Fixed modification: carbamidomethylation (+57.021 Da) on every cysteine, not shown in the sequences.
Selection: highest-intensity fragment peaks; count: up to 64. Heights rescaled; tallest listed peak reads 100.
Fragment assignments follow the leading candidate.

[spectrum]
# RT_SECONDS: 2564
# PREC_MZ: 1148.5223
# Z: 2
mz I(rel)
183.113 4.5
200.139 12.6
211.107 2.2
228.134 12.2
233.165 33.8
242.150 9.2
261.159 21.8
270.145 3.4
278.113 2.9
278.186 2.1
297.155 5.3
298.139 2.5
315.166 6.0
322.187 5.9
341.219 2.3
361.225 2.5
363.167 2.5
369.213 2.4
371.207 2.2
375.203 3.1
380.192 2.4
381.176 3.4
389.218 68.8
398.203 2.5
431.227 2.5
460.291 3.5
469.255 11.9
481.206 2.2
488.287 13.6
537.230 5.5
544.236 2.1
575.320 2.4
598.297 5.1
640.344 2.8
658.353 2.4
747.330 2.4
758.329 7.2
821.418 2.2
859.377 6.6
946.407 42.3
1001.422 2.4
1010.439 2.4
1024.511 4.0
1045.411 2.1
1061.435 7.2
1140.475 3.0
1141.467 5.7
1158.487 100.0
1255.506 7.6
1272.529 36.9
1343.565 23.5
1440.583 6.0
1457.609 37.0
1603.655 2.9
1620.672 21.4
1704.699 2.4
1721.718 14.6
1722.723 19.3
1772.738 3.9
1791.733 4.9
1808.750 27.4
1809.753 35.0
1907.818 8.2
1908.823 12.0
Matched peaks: y2 +FR 322.19; y3 +F 469.26; y4 +E 598.30; y5 +C 758.33; y6 +T 859.38; y7 +S 946.41; y8 +D 1061.44; y9 +P 1158.49; y10 +N 1272.53; y11 +A 1343.57; y12 +N 1457.61; y13 +Y 1620.67; y14 +T 1721.72; y15 +S 1808.75; y16 +V 1907.82; b2 +FI 261.16; b3 +Q 389.22; b4 +V 488.29; b5 +S 575.32; b9 1024.51; y9-H2O 1140.48; y9-NH3 1141.47; y10-NH3 1255.51; y12-NH3 1440.58; y13-NH3 1603.66; y14-NH3 1704.70; y15-NH3 1791.73; b3-H2O 371.21; b6-H2O 658.35; b7-H2O 821.42; a2 233.17; a3 361.23; a4 460.29; int(QV-CO) 200.14; int(QV) 228.13; int(IQ) 242.15; int(YN) 278.11; int(QVS-H2O) 297.16; int(QVS) 315.17; int(IQV) 341.22; y14 M+1 1722.72; y15 M+1 1809.75; y16 M+1 1908.82
Peptide call: FIQVSTYNANPDSTCEFFR (confidence 0.99)
Modified residues: only the fixed ones
Calculated mass: 2295.0266 Da
Explained intensity: 92%
Backbone bonds with an ion: 16 of 18
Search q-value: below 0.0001
Source protein: NADH dehydrogenase (Ubiquinone)-like protein (CTHT_0048740, G0SB35)
Protein positions: 152-170
Neutral mass: 2295.030 Da
Residues whose order the peaks leave open: F1-I2, F18-R19

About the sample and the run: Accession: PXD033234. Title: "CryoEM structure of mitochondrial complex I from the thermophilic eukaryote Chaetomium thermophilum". Sample source (organism): Thermochaetoides thermophila. Mitochondrial complex I was purified from the thermophilic fungus Chaetomium thermophilum for a cryo-EM structure study. A single proteomic run checks the protein composition of the purified complex. Experimental condition: material: purified mitochondrial complex I. Protein cleavage by trypsin. Which instrument and fragmentation? Orbitrap Fusion Lumos and HCD.